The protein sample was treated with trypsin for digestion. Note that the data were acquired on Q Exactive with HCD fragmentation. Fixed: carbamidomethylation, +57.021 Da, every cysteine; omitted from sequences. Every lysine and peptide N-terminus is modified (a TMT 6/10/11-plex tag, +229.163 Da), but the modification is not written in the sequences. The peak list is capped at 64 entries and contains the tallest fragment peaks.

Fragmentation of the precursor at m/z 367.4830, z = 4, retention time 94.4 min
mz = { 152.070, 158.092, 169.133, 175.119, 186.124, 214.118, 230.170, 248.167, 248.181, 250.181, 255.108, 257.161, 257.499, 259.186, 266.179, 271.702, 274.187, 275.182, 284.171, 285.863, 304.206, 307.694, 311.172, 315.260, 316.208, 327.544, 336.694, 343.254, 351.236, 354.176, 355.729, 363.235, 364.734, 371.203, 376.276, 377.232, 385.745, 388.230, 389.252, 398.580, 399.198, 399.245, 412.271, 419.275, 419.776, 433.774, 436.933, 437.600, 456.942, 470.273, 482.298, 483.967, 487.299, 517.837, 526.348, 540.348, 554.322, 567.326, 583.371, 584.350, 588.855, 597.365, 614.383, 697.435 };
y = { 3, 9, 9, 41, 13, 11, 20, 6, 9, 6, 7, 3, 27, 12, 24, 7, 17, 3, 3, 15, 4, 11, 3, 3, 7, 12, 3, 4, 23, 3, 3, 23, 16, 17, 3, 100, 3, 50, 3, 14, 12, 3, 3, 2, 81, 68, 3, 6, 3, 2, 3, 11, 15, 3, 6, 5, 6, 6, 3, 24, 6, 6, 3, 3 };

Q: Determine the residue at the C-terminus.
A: Arginine (R).

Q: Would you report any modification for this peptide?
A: None.

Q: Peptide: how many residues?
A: It contains 10 residues.

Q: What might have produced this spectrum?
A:
- IRDRLPVNVR (near certain)

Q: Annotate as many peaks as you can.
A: 175.119 -> y1, 274.187 -> y2, 388.230 -> y3, 487.299 -> y4, 584.350 -> y5, 697.435 -> y6, 343.254 -> b1, 250.181 -> b2++, 614.383 -> b3, 307.694 -> b3++, 385.745 -> b4++, 257.499 -> b4+++, 327.544 -> b6+++, 540.348 -> b7++, 597.365 -> b8++, 398.580 -> b8+++, 158.092 -> y1-NH3, 257.161 -> y2-NH3, 371.203 -> y3-NH3, 470.273 -> y4-NH3, 567.326 -> y5-NH3, 554.322 -> y9-NH3++, 377.232 -> b4-NH3++, 433.774 -> b5-NH3++, 482.298 -> b6-NH3++, 588.855 -> b8-NH3++, 315.260 -> a1, 186.124 -> internal VN-CO, 214.118 -> internal VN, 311.172 -> internal PVN, 230.170 -> whole tag